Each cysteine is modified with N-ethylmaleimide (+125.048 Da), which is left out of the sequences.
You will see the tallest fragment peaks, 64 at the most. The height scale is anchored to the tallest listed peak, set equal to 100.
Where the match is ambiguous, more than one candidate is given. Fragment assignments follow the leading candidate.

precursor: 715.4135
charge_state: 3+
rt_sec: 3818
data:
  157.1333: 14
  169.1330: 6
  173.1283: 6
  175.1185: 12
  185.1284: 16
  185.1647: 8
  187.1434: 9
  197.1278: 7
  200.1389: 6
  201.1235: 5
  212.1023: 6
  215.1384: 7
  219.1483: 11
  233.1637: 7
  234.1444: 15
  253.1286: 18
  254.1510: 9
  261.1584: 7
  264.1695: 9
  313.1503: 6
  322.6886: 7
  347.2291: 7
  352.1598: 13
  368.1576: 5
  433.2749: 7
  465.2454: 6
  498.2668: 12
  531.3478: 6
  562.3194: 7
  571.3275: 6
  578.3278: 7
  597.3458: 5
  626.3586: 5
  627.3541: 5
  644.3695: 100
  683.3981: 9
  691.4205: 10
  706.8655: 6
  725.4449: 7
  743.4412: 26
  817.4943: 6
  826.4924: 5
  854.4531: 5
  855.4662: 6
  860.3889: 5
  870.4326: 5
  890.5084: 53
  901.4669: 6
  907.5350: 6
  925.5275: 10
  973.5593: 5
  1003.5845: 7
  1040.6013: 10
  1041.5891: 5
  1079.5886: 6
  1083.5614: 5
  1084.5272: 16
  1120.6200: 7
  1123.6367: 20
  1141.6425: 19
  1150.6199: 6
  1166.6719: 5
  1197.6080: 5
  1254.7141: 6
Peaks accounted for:
644.3695,y6
890.5084,y8
743.4412,y7
1123.6367,b11-H2O
1141.6425,b11
185.1284,b2
157.1333,a2
498.2668,int PNTGK
1040.6013,b10
187.1434,int LT-CO
322.6886,y6²⁺
725.4449,b7
233.1637,int IF-CO
562.3194,b11-H2O²⁺
197.1278,int VP
261.1584,int IF
433.2749,y4
1003.5845,y9
215.1384,int LT
571.3275,b11²⁺
313.1503,int PNT
173.1283,int TV-CO
1254.7141,b12
212.1023,int PN
169.1330,int VP-CO
907.5350,y17-NH3²⁺
626.3586,y6-H2O
826.4924,b8
627.3541,y6-NH3
201.1235,int TV
First choice: LAEGLKLTVDTIFVPNTGKK
Estimated confidence: 0.90
Modified residues: none; Chemical formula: C98H166N24O29; Precursor error: -3.1 ppm; Intensity explained: 60%; Source protein: Non-selective voltage-gated ion channel VDAC3 (Vdac3, Q9R1Z0); Location: 91-110; Neutral mass: 2143.219 Da; Order not fixed by the main ion series: L1-A2, E3-L7, V9-D10, P15-N16, T17-K20

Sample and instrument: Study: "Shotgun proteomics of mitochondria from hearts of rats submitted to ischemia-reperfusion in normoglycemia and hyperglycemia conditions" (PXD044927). Material from Rattus norvegicus was analysed. Conditions of this sample: material: cardiac mitochondria; treatment: ex vivo ischemia-reperfusion; medium: hyperglycemic Krebs-Henseleit buffer. Cleaved with trypsin. Instrument | Q Exactive HF.